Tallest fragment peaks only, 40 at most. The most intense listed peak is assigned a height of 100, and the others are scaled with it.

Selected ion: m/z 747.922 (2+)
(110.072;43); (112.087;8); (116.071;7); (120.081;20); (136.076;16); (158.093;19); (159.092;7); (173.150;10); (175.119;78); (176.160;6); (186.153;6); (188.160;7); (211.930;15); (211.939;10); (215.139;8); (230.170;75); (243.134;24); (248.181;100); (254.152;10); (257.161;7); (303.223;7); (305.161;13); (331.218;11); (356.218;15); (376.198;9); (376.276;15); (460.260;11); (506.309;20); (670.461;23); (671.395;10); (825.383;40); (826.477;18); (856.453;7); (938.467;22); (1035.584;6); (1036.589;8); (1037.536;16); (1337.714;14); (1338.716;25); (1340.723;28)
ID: [TMT6plex]-TEYSDLVLAVR
Probability correct: 99%
Next best: none close
Modified residues: a TMT 6/10/11-plex tag on the N-terminus
Share of listed intensity explained: 43%
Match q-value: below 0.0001
From protein: Gamma-glutamyl phosphate reductase (proA, Q31KX4)
Species: Synechococcus elongatus
Fragment ions: 112.087: immonium R-NH3; 136.076: immonium Y; 158.093: y1-NH3; 175.119: y1; 230.170: whole tag; 257.161: y2-NH3; 303.223: a1; 331.218: b1; 460.260: b2; 670.461: y6; 825.383: b5; 938.467: b6; 1035.584: y9; 1037.536: b7

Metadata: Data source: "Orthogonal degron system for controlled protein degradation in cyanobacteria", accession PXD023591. In terms of species, the sample is from Synechococcus elongatus PCC 7942 = FACHB-805. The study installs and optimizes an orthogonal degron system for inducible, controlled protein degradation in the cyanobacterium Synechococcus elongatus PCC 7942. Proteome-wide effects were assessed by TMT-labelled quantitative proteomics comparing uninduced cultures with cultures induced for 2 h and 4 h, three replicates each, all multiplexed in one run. Sample conditions: strain: PCC 7942; method: TMT labelling, nanoLC-MS/MS Q Exactive HF-X, HCD DDA; mixed conditions: uninduced, 2 h induced, 4 h induced degron system (3 replicates each). Peptides were generated by digestion with trypsin.